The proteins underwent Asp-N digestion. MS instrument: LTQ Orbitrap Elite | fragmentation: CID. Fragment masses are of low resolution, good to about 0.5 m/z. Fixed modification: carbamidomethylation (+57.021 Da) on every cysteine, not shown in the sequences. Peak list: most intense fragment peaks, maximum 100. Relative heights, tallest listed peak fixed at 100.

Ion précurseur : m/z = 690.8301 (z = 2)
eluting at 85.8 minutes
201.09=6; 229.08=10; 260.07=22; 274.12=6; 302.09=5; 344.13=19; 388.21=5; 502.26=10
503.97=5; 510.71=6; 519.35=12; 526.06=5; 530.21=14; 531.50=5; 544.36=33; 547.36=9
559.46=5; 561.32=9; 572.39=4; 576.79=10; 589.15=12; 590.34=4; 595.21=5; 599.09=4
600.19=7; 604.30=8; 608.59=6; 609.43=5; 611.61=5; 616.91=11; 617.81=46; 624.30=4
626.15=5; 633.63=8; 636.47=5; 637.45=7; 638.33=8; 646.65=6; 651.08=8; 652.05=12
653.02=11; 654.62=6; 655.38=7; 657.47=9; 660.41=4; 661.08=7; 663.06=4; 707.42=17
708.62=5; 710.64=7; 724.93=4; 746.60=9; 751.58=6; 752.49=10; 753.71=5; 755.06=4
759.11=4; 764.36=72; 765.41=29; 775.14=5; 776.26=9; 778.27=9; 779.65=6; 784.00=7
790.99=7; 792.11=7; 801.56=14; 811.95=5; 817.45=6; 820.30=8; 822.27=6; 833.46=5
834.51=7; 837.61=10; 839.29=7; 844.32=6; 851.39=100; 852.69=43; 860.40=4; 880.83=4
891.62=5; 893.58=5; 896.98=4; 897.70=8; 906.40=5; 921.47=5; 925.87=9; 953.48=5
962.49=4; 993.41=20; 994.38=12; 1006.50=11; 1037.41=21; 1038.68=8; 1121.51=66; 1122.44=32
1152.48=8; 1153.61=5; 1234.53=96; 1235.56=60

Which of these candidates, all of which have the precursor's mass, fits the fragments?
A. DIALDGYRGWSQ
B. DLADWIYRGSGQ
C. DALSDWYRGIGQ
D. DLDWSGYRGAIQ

DLDWSGYRGAIQ (D).

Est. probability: 0.99
Ions assigned:
y2	260.07
y4	388.21
y5	544.36
y6	707.42
y7	764.36
y8	851.39
y9	1037.41
y9(2+)	519.35
y10	1152.48
y10(2+)	576.79
b2	229.08
b3	344.13
b4	530.21
b8	993.41
b10	1121.51
b10(2+)	561.32
b11	1234.53
b11(2+)	617.81
y8-H2O	833.46
a2	201.09
a4	502.26
a5	589.15
y7+i	765.41
b8+i	994.38
b10+i	1122.44
y10+i	1153.61
b11+i	1235.56